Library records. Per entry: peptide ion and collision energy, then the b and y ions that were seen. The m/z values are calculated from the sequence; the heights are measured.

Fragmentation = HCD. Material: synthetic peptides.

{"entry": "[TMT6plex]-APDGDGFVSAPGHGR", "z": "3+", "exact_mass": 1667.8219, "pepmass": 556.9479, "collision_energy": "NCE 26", "mz_array": [175.119, 185.103, 232.140, 262.140, 297.659, 301.207, 341.175, 369.199, 390.709, 426.221, 464.243, 492.754, 513.287, 523.274, 570.308, 578.778, 594.311, 681.343, 685.335, 719.352, 742.357, 780.411, 889.425, 988.494, 1075.526, 1146.563], "intensity_array": [3, 1, 3, 35, 10, 4, 15, 2, 17, 5, 3, 6, 6, 100, 2, 1, 20, 84, 11, 2, 63, 22, 50, 5, 2, 3], "ann": ["y1", "y3²⁺", "y2", "y5²⁺", "y6²⁺", "b1", "y7²⁺", "y3", "y8²⁺", "y4", "y9²⁺", "y10²⁺", "b3", "y5", "b4", "y12²⁺", "y6", "y7", "b5", "b13²⁺", "b6", "y8", "b7", "b8", "b9", "b10"]}

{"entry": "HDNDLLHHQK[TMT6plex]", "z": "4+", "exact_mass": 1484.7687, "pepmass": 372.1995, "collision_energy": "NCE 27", "mz_array": [253.093, 260.156, 297.850, 321.200, 335.545, 367.136, 376.276, 389.730, 446.272, 482.163, 502.814, 504.334, 560.327, 595.247, 641.393, 708.331, 845.390], "intensity_array": [14, 2, 6, 65, 3, 17, 30, 68, 39, 100, 4, 33, 3, 19, 25, 3, 4], "ann": ["b2", "y4³⁺", "y5³⁺", "y3²⁺", "y6³⁺", "b3", "y1", "y4²⁺", "y5²⁺", "b4", "y6²⁺", "y2", "y7²⁺", "b5", "y3", "b6", "b7"]}

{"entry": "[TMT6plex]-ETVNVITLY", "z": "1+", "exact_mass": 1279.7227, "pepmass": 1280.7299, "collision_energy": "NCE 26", "mz_array": [359.213, 396.213, 460.260, 559.329, 673.372, 772.440, 885.524, 986.572, 1099.656], "intensity_array": [12, 1, 13, 31, 37, 95, 100, 51, 36], "ann": ["b1", "y3", "b2", "b3", "b4", "b5", "b6", "b7", "b8"]}

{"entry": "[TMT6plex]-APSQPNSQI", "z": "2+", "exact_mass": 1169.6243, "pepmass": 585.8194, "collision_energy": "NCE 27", "mz_array": [260.160, 301.207, 347.193, 485.292, 558.288, 613.351, 824.446, 870.432, 911.478, 1039.537], "intensity_array": [8, 7, 5, 5, 19, 100, 15, 1, 12, 2], "ann": ["y2", "b1", "y3", "b3", "y5", "b4", "b6", "y8", "b7", "b8"]}

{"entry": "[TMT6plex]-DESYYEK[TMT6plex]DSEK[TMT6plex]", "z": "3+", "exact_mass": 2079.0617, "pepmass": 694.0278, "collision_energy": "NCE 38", "mz_array": [345.197, 376.276, 474.240, 505.318, 532.821, 561.272, 592.350, 597.343, 678.874, 687.353, 707.377, 724.335, 744.867, 760.406, 788.383, 803.922, 852.904, 868.443, 887.398, 1016.441, 1064.635, 1193.678], "intensity_array": [86, 74, 47, 13, 52, 27, 100, 16, 22, 16, 29, 23, 76, 11, 6, 23, 16, 23, 13, 19, 3, 2], "ann": ["b1", "y1", "b2", "y2", "y5²⁺", "b3", "y3", "y6²⁺", "y7²⁺", "b7²⁺", "y4", "b4", "b8²⁺", "y8²⁺", "b9²⁺", "y9²⁺", "b10²⁺", "y10²⁺", "b5", "b6", "y5", "y6"]}

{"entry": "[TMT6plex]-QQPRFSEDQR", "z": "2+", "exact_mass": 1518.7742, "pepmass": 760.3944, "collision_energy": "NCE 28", "mz_array": [175.119, 303.178, 358.229, 418.204, 486.287, 609.309, 673.339, 781.348, 1034.501, 1102.584, 1217.611, 1345.670], "intensity_array": [10, 100, 4, 4, 7, 7, 3, 2, 1, 5, 79, 5], "ann": ["y1", "y2", "b1", "y3", "b2", "b8²⁺", "b9²⁺", "y6", "y8", "b7", "b8", "b9"]}

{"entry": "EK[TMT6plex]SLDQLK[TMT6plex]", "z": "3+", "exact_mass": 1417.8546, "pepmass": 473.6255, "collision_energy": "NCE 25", "mz_array": [245.184, 287.674, 309.213, 344.216, 366.726, 376.276, 401.729, 465.758, 466.784, 487.308, 489.360, 522.300, 574.340, 617.418, 687.424, 732.445, 802.451, 930.509], "intensity_array": [2, 4, 4, 2, 4, 100, 9, 10, 1, 21, 64, 6, 35, 28, 21, 38, 17, 5], "ann": ["y2²⁺", "b3²⁺", "y3²⁺", "b4²⁺", "y4²⁺", "y1", "b5²⁺", "b6²⁺", "y6²⁺", "b2", "y2", "b7²⁺", "b3", "y3", "b4", "y4", "b5", "b6"]}

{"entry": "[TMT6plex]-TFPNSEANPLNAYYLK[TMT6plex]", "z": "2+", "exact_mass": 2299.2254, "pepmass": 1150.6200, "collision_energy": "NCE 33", "mz_array": [331.218, 376.276, 478.286, 489.360, 575.339, 652.423, 689.382, 776.414, 815.486, 886.524, 905.457, 911.980, 976.494, 985.515, 1000.567, 1090.537, 1113.651, 1187.589, 1210.703, 1300.673, 1324.746, 1395.783, 1414.716, 1485.754, 1524.826, 1648.817, 1822.954], "intensity_array": [70, 91, 100, 49, 2, 49, 14, 9, 33, 23, 28, 4, 19, 4, 19, 51, 4, 4, 37, 5, 7, 5, 5, 4, 2, 2, 4], "ann": ["b1", "y1", "b2", "y2", "b3", "y3", "b4", "b5", "y4", "y5", "b6", "y14²⁺", "b7", "y15²⁺", "y6", "b8", "y7", "b9", "y8", "b10", "y9", "y10", "b11", "b12", "y11", "b13", "y14"]}

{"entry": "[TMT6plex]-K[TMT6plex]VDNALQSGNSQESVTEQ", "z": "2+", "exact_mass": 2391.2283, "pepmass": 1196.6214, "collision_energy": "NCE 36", "mz_array": [147.076, 276.119, 377.167, 476.235, 563.267, 587.428, 686.403, 686.497, 743.425, 786.941, 801.523, 850.970, 915.492, 959.008, 986.604, 1008.542, 1059.066, 1099.688, 1227.746, 1314.778, 1371.800, 1485.843, 1572.875, 1700.933], "intensity_array": [48, 9, 18, 9, 2, 60, 16, 19, 60, 49, 100, 42, 59, 34, 57, 5, 2, 58, 52, 14, 9, 16, 5, 3], "ann": ["y1", "y2", "y3", "y4", "y5", "b1", "b9²⁺", "b2", "b10²⁺", "b11²⁺", "b3", "b12²⁺", "b13²⁺", "b14²⁺", "b5", "b15²⁺", "b16²⁺", "b6", "b7", "b8", "b9", "b10", "b11", "b12"]}

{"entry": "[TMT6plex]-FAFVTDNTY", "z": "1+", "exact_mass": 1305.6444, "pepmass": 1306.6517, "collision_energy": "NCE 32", "mz_array": [377.239, 448.276, 595.344, 694.413, 795.460, 910.487, 1024.530, 1125.578], "intensity_array": [31, 56, 100, 57, 18, 51, 17, 8], "ann": ["b1", "b2", "b3", "b4", "b5", "b6", "b7", "b8"]}

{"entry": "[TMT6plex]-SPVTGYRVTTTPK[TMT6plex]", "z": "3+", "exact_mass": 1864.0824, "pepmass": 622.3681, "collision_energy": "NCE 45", "mz_array": [237.168, 317.202, 376.276, 473.328, 495.782, 513.323, 574.376, 614.371, 671.393, 675.424, 726.425, 774.951, 776.472, 834.456, 875.540, 1392.768], "intensity_array": [9, 49, 18, 100, 22, 20, 14, 13, 26, 13, 15, 44, 20, 12, 10, 10], "ann": ["y2²⁺", "b1", "y1", "y2", "b7²⁺", "b3", "y3", "b4", "b5", "y4", "y11²⁺", "y12²⁺", "y5", "b6", "y6", "b11"]}

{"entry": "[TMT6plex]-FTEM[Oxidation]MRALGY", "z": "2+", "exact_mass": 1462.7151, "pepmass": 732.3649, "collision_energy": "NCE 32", "mz_array": [182.081, 239.103, 352.187, 377.239, 478.286, 521.257, 556.775, 579.325, 607.329, 613.317, 641.828, 710.365, 754.364, 857.401, 885.405, 986.443, 1087.491], "intensity_array": [27, 44, 11, 84, 35, 37, 16, 76, 100, 20, 20, 59, 55, 29, 13, 11, 36], "ann": ["y1", "y2", "y3", "b1", "b2", "b6²⁺", "b7²⁺", "y5", "b3", "b8²⁺", "b9²⁺", "y6", "b4", "y7", "b5", "y8", "y9"]}

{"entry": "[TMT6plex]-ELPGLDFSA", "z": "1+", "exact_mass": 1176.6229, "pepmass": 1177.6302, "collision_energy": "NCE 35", "mz_array": [324.155, 359.213, 472.297, 569.350, 626.371, 706.341, 739.455, 819.425, 854.482, 1001.551, 1088.583], "intensity_array": [1, 100, 51, 5, 14, 10, 4, 1, 19, 2, 2], "ann": ["y3", "b1", "b2", "b3", "b4", "y7", "b5", "y8", "b6", "b7", "b8"]}

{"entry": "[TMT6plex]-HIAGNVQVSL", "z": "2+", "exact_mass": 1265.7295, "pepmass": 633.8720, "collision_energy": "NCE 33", "mz_array": [110.071, 132.102, 219.134, 318.202, 361.711, 367.229, 411.245, 446.261, 475.274, 480.313, 524.809, 551.350, 568.325, 608.372, 722.415, 821.483, 949.542, 1048.610], "intensity_array": [11, 4, 23, 5, 83, 8, 80, 2, 100, 12, 16, 11, 3, 7, 34, 43, 29, 5], "ann": ["imm. H", "y1", "y2", "y3", "b5²⁺", "b1", "b6²⁺", "y4", "b7²⁺", "b2", "b8²⁺", "b3", "b9²⁺", "b4", "b5", "b6", "b7", "b8"]}